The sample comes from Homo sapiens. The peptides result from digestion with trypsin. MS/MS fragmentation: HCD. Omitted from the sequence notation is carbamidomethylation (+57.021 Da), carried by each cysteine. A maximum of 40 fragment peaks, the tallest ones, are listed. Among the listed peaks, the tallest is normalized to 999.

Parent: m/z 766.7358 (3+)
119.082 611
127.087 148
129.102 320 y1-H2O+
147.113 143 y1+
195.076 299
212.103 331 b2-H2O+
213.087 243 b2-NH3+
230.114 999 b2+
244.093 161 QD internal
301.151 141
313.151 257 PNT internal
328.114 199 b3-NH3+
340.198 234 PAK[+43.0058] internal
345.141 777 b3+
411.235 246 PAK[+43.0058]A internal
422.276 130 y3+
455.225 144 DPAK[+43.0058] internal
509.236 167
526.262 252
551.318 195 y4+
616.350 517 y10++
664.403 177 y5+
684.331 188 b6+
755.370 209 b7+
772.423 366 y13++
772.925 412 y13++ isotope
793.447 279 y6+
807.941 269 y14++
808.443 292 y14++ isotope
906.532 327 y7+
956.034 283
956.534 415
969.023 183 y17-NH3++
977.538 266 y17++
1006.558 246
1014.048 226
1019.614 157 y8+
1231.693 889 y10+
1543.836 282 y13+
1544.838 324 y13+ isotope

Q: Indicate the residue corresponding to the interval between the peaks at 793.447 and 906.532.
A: The two peaks differ by 113.085; this matches leucine or isoleucine (L/I), residue mass 113.084.

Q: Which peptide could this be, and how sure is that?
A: TQDPAK[+43.0058]APNTPDILEIEFKK
Estimated probability: 0.99

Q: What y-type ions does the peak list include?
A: y1, y3, y4, y5, y6, y7, y8, y10, y13, y14 and y17.

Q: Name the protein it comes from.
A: Argininosuccinate synthase (ASS1, P00966), residues 210 to 229.

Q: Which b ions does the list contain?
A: b2, b3, b6 and b7.

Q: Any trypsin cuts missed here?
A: 1 missed, following K19.